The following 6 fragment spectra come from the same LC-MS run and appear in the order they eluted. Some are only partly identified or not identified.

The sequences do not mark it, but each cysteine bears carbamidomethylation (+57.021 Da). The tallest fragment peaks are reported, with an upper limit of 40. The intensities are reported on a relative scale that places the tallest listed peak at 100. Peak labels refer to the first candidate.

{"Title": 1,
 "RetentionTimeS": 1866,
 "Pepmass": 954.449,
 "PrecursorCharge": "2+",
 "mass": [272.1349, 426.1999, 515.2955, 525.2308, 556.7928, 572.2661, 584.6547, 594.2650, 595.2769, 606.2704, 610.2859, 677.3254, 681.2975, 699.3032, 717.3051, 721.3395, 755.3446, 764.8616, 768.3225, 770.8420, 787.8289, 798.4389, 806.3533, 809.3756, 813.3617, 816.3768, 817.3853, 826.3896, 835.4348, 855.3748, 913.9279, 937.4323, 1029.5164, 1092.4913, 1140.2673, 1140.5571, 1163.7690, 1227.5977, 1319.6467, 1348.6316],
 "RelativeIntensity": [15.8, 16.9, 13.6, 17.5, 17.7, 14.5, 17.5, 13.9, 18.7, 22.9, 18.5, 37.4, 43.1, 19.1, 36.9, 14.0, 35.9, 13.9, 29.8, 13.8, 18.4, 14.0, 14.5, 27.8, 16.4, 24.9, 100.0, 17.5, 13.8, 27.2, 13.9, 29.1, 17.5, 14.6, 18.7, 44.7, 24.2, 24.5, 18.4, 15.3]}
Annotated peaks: 594.2650 is y7; 681.2975 is y8; 699.3032 is b9-H2O; 717.3051 is b9; 768.3225 is y9; 816.3768 is b10; 855.3748 is b11-H2O; 1092.4913 is y13; 1140.5571 is b14; 1227.5977 is b15; 1319.6467 is y15
Plausible peptides:
  ASASGSGAQVGGPISSGSSASSV	probable

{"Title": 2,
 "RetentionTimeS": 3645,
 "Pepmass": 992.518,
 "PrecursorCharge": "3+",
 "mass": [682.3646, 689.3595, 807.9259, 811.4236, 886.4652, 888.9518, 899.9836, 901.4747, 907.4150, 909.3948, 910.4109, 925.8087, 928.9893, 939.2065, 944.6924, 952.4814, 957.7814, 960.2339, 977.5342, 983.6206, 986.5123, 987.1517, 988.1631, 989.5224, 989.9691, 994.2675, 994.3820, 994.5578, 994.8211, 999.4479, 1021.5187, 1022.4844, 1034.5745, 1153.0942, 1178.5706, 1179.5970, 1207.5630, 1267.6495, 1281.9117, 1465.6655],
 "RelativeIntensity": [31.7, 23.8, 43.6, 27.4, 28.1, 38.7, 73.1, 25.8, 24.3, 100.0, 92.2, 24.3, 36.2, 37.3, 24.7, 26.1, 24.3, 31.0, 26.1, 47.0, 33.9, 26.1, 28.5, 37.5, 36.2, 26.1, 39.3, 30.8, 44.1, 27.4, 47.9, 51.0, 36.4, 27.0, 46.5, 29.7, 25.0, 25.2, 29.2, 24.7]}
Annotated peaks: 909.3948 is y8; 925.8087 is y26³⁺; 928.9893 is y18-H2O²⁺; 977.5342 is b19²⁺; 986.5123 is p-H2O³⁺; 1022.4844 is y9; 1178.5706 is y11
Plausible peptides:
  TVDKDITLTNDKPATAIGVIGNFTDAER	uncertain

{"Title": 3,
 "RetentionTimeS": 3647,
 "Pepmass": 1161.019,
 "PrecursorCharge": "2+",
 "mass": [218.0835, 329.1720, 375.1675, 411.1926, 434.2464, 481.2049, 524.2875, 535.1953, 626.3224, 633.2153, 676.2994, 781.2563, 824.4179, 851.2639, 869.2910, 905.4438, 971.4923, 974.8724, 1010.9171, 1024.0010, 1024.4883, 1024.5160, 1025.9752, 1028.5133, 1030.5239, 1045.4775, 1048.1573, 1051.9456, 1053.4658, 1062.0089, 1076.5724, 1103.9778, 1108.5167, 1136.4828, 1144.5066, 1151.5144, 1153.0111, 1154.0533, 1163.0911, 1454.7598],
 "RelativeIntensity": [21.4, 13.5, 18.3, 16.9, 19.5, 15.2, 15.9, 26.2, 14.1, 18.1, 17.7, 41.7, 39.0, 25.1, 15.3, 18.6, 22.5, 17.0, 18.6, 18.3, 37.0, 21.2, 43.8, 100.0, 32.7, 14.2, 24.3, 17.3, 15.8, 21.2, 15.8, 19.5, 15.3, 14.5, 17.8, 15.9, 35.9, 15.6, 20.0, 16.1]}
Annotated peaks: 375.1675 is int(NPY); 411.1926 is y4; 524.2875 is y5; 535.1953 is b4; 781.2563 is b6; 824.4179 is y8; 851.2639 is b7-NH3; 971.4923 is y9; 1024.0010 is y19²⁺; 1028.5133 is y10
Plausible peptides:
  CNPYMDSPQSIGFQATISAPH	probable

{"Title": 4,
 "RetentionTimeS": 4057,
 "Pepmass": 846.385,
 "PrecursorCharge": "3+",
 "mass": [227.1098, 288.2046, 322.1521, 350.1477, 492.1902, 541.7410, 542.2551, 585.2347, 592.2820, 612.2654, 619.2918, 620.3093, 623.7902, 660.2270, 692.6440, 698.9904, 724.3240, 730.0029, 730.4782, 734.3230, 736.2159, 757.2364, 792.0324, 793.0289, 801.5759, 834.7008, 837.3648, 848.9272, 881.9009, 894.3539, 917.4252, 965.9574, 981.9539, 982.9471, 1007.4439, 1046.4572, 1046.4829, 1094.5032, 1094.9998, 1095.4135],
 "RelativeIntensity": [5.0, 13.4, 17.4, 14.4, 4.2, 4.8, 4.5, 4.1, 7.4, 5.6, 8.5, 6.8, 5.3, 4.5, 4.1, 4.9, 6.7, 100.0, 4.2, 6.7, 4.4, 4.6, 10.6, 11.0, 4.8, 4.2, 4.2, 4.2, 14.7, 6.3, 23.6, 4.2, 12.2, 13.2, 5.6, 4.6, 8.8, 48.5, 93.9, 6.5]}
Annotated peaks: 288.2046 is y2; 322.1521 is a2; 350.1477 is b2; 612.2654 is int(PQEAGE); 730.0029 is y19³⁺; 734.3230 is y6; 792.0324 is y20³⁺; 881.9009 is y15²⁺; 894.3539 is y7; 917.4252 is y16²⁺; 981.9539 is y17²⁺; 1007.4439 is y8; 1094.5032 is y19²⁺; 1094.9998 is y19²⁺ iso1
Plausible peptides:
  YWPQEAGEYAVHVLCN[Deamidated]SEDIR	probable

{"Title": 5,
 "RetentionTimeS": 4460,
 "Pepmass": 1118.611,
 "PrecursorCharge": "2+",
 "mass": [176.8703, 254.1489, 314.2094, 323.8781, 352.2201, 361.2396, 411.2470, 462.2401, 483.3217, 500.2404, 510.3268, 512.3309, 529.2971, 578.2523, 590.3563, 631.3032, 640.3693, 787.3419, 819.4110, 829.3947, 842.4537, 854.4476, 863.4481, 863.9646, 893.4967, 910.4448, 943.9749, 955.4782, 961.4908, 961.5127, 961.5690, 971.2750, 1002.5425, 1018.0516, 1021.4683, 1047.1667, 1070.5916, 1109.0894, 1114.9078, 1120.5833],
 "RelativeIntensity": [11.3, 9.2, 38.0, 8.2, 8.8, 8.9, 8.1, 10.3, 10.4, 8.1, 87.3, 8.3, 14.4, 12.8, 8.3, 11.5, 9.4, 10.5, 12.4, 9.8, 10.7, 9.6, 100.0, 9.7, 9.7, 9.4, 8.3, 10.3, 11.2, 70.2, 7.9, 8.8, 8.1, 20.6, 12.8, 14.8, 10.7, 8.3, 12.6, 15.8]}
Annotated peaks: 314.2094 is b3; 361.2396 is y3; 510.3268 is b5; 854.4476 is y17-H2O²⁺; 863.4481 is y17²⁺; 893.4967 is y9; 961.5127 is y19²⁺; 1018.0516 is y20²⁺; 1109.0894 is p-H2O²⁺
Plausible peptides:
  SLLPVPYTEAASLSTGSTVTIK at M+1	uncertain

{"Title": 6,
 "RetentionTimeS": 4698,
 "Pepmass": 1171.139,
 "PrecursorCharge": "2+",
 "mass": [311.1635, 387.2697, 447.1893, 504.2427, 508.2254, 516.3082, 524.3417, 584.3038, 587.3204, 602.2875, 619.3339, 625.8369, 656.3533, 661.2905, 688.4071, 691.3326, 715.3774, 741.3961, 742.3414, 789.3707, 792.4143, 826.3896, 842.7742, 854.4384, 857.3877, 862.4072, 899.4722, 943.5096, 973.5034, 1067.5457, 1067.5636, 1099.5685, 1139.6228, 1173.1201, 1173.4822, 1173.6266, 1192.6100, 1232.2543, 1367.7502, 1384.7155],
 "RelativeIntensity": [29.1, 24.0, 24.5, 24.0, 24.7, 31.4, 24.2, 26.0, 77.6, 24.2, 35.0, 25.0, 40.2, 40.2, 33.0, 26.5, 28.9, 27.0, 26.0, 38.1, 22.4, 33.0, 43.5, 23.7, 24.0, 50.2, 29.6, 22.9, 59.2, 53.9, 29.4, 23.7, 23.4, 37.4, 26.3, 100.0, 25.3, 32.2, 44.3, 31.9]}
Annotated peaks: 387.2697 is y3; 447.1893 is int(MSDL); 516.3082 is y4; 587.3204 is b5; 656.3533 is b6-H2O; 789.3707 is b7; 973.5034 is b9; 1367.7502 is y12; 1384.7155 is b13
Plausible peptides:
  LLQTMSDLAPSNLLAQQEVLR at M+1	uncertain

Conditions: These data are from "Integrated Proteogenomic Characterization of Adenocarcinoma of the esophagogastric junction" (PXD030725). The sample under study is from Homo sapiens. Experimental condition: material: esophagogastric junction tissue. The sample was digested using trypsin. MS/MS acquired on autoflex.